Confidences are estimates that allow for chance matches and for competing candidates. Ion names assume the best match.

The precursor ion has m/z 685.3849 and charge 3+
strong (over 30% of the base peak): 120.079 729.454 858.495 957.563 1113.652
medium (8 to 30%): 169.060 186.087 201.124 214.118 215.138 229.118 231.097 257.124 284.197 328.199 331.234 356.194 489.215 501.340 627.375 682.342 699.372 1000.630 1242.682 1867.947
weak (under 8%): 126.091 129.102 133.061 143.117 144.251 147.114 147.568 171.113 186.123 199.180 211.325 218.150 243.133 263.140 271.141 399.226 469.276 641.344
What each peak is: 126.091 imm(K(ac)-NH3), 129.102 y1-H2O, 143.117 imm(K(ac)), 147.114 y1, 169.060 b2-NH3, 171.113 internal AV, 186.087 b2, 201.124 y2-NH3, 215.138 internal IT, 218.150 y2, 229.118 internal VE, 231.097 internal TE, 243.133 internal EI, 257.124 b3, 284.197 internal IK[Acetyl], 328.199 a4, 331.234 y3, 356.194 b4, 399.226 internal DIK[Acetyl], 469.276 b5, 501.340 y4, 682.342 b7-NH3, 699.372 b7, 729.454 y6, 858.495 y7, 957.563 y8, 1113.652 y10, 1242.682 y11
Rank 1: GQAVITEIEGVVEDIK[Acetyl]LAK (prob. 90%)
PTMs: acetylation on K16
Formula: C91H156N22O31
Calculated mass: 2053.1307 Da
Share of listed intensity explained: 78%
Backbone bonds with an ion: 14 of 18
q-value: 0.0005
Neutral mass: 2053.133 Da

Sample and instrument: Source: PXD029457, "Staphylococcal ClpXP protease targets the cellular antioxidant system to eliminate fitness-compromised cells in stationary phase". Biological source: Staphylococcus aureus. The sample was digested using trypsin. Recorded on Orbitrap Fusion Lumos.